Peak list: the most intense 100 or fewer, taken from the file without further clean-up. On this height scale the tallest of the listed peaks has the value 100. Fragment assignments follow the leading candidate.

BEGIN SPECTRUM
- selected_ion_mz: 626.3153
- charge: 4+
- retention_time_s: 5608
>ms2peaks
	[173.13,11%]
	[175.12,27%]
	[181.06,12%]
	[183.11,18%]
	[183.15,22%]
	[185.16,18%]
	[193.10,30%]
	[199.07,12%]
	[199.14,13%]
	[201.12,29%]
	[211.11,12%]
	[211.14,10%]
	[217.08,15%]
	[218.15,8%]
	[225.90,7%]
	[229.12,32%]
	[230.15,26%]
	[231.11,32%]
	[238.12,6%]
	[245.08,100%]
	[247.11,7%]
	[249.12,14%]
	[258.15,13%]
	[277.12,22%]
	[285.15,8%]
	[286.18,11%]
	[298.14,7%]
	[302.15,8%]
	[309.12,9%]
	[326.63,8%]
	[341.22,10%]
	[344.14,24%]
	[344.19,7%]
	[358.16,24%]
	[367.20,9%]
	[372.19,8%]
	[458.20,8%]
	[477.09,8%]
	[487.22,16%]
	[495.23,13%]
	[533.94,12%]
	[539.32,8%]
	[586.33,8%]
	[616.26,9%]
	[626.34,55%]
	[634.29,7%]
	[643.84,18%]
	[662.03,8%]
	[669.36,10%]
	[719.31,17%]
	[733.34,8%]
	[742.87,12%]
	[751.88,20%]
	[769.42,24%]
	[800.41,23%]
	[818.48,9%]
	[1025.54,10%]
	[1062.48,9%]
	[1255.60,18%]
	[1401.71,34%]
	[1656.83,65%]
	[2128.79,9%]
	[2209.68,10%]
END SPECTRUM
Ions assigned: {"1656.83": "y14", "1401.71": "y11", "344.14": "internal-DEV", "358.16": "internal-LDE", "800.41": "y13 2+", "277.12": "b2", "751.88": "y12 2+", "643.84": "y10 2+", "487.22": "b4-H2O", "249.12": "a2", "533.94": "y13 3+", "742.87": "y12-H2O 2+", "616.26": "b5-H2O", "539.32": "y4", "586.33": "y9 2+", "372.19": "b3-H2O", "733.34": "b6"}
Top candidate: EFLDEVLGPTDDISRFEYTKK (prob. 90%)
Molecular formula: C113H172N26O38; Calculated mass: 2501.2326 Da; Share of listed intensity explained: 30%; Backbone bonds with an ion: 9 of 20; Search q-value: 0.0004; Neutral mass: 2501.232 Da; Residues the ladder does not order: E1-F2, L3-V6, I13-E17, Y18-K21

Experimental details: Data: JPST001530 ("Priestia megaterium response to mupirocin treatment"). Sample from Priestia megaterium NBRC 15308 = ATCC 14581. The study examines the expression of two isoleucyl-tRNA synthetase genes (ileS1, constitutive; ileS2, stress-induced and conferring mupirocin resistance) in Priestia megaterium. Cells were grown under control conditions and with mupirocin, and their proteomes were analysed. Sample conditions: strain: NBRC 15308 (ATCC 14581). Digestion was done with trypsin. Spectrometer: Q Exactive.